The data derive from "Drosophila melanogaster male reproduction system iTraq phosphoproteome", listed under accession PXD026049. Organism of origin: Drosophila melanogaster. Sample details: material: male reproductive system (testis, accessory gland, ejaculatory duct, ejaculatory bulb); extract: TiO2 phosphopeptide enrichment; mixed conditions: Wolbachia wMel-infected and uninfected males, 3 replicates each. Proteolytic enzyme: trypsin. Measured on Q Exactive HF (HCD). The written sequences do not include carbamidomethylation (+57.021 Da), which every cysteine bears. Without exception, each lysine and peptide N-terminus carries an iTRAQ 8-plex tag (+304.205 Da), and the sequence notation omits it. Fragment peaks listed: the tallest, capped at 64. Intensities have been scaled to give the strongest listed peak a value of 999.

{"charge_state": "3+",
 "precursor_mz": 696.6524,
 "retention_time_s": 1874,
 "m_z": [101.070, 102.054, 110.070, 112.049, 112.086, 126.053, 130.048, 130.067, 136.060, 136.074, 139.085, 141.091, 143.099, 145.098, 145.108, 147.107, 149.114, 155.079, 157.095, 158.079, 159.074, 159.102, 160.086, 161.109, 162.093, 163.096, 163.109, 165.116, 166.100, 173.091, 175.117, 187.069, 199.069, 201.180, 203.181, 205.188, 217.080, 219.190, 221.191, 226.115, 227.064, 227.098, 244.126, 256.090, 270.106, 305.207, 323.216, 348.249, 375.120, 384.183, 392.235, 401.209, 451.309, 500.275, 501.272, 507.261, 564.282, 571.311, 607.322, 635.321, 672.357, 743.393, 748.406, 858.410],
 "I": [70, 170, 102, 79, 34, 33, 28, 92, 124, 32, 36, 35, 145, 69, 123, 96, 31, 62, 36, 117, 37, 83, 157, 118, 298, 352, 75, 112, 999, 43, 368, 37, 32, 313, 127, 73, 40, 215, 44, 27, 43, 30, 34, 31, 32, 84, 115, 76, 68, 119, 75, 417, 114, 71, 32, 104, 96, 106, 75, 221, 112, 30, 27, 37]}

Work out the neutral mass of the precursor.
Computed: 2086.935 Da. Method: (m/z − 1.00728) × 3.

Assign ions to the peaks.
y1 +R = 175.117, y3 +PE = 401.209, y4 +V = 500.275, y5 +A = 571.311, y6 +T = 672.357, y7 +A = 743.393, y8 +D = 858.410, b1 +S = 392.235, b2 +D = 507.261, b3 +G = 564.282, b4 +A = 635.321, b5 +I = 748.406, y3-NH3 = 384.183, a4 = 607.322, int. ATA-H2O = 226.115, int. ATA = 244.126, immonium E = 102.054, immonium R-NH3 = 112.086, whole tag = 305.207

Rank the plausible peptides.
SDGAIS(ph)GEEDATAVPER - confident

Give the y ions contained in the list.
y1, y3, y4, y5, y6, y7 and y8.

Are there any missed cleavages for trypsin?
Zero missed sites.

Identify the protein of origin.
Golgi-specific brefeldin A-resistance guanine nucleotide exchange factor 1 (garz, A1Z8W8), residues 1256 to 1272.